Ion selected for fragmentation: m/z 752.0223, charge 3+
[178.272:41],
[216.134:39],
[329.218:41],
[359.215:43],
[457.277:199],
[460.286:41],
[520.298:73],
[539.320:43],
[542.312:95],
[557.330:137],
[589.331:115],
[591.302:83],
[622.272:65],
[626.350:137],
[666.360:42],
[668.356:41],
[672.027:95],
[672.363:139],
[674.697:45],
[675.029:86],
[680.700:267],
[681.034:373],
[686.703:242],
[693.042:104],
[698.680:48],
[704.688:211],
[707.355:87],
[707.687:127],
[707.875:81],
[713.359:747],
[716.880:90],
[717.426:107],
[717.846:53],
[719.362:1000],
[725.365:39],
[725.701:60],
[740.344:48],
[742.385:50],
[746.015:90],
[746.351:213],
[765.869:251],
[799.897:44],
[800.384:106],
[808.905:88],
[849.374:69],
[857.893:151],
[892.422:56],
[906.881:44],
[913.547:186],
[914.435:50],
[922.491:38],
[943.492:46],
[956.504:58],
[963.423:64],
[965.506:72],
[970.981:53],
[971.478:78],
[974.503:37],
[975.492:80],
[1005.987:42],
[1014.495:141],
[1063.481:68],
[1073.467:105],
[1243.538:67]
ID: KSLLDS(+79.97)PHDTS(+79.97)PVKETIAR
Confidence: high
Other candidates: KSLLDS(+79.97)PHDT(+79.97)SPVKETIAR (very low)
Localization is not certain.
Modified residues: phosphorylation on S6 and phosphorylation on S11 | Elemental formula: C90H154N26O37P2 | Calculated monoisotopic mass: 2253.0443 Da | Error: +0.3 ppm | Cleavages seen: 11 of 18 | Neutral mass: 2253.045 Da | Stretches of unproven order: P7-D9, T10-S11, P12-V13, T16-R19
Annotation (top candidate): 216.13 -> b2, 329.22 -> b3, 359.22 -> y6^2+, 457.28 -> y8^2+, 460.29 -> y4, 539.32 -> b5-H2O, 542.31 -> y10-H3PO4^2+, 557.33 -> b5, 589.33 -> y5, 591.30 -> y10^2+, 622.27 -> b11-H3PO4^2+, 626.35 -> b6-H3PO4, 668.36 -> y12-H3PO4^2+, 716.88 -> y13-H3PO4^2+, 717.43 -> y6, 719.36 -> p-H3PO4^3+, 746.02 -> p-H2O^3+, 746.35 -> p-NH3^3+, 765.87 -> y13^2+, 800.38 -> y14-H3PO4^2+, 849.37 -> y14^2+, 857.89 -> y15-H3PO4^2+, 906.88 -> y15^2+, 913.55 -> y8, 914.44 -> y16-H3PO4^2+, 963.42 -> y16^2+, 970.98 -> y17-H3PO4^2+, 971.48 -> y17-H3PO4^2+ isotope, 975.49 -> b9-H3PO4, 1014.50 -> y18-H3PO4^2+, 1063.48 -> y18^2+, 1073.47 -> b9, 1243.54 -> b11-H3PO4

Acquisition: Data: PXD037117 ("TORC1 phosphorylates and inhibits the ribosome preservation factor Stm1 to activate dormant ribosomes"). The study's record names Saccharomyces cerevisiae and Homo sapiens. The study asks how TORC1 controls dormant ribosomes held by the preservation factor Stm1 under rapamycin or nitrogen starvation, and whether TORC1 phosphorylates Stm1 on re-feeding; the mammalian ortholog SERBP1 is also studied. Conditions of this sample: extract: phosphopeptides (Fe(III)-IMAC enrichment). Instrument: Orbitrap Fusion Lumos.